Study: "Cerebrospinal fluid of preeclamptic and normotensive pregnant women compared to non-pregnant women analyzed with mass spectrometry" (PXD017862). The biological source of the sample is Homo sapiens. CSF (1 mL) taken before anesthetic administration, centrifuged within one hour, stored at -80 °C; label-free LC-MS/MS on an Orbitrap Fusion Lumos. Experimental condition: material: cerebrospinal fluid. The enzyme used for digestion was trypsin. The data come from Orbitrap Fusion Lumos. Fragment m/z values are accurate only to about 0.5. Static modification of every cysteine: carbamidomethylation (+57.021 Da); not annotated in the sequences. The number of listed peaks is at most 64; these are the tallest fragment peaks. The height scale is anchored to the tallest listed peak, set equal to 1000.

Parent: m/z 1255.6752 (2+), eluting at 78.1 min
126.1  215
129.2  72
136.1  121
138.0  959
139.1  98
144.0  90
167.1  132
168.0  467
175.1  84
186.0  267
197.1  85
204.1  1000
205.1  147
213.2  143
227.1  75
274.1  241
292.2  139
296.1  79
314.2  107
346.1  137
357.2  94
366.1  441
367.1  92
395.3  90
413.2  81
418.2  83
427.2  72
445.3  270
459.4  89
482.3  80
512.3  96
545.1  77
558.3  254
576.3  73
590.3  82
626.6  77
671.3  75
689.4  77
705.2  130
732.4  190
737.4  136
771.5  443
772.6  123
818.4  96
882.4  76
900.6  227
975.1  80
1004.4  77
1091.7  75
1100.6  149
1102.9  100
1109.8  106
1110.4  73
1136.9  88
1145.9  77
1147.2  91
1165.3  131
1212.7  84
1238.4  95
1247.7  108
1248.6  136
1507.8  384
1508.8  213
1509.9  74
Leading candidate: LVYSILEGQPYFSIEPETAIIK, probability 90%
Theoretical neutral mass: 2509.3356 Da | Error: +0.1 ppm | Share of listed intensity explained: 29% | Bonds covered: 8 of 21 | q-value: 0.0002 | Protein match: Cadherin-8 (CDH8, P55286) | Residues: 205-226
Assigned peaks: {"y1-H2O": 129.2, "imm(Y)": 136.1, "b2": 213.2, "y4-NH3": 427.2, "b4-H2O": 445.3, "b5-H2O": 558.3, "b5": 576.3, "b6-H2O": 671.3, "b6": 689.4, "y7": 771.5, "y7 13C": 772.6, "b7": 818.4, "y8-H2O": 882.4, "y8": 900.6, "y10 or b10": 1100.6, "y11": 1247.7, "y13": 1507.8, "y13 13C": 1508.8}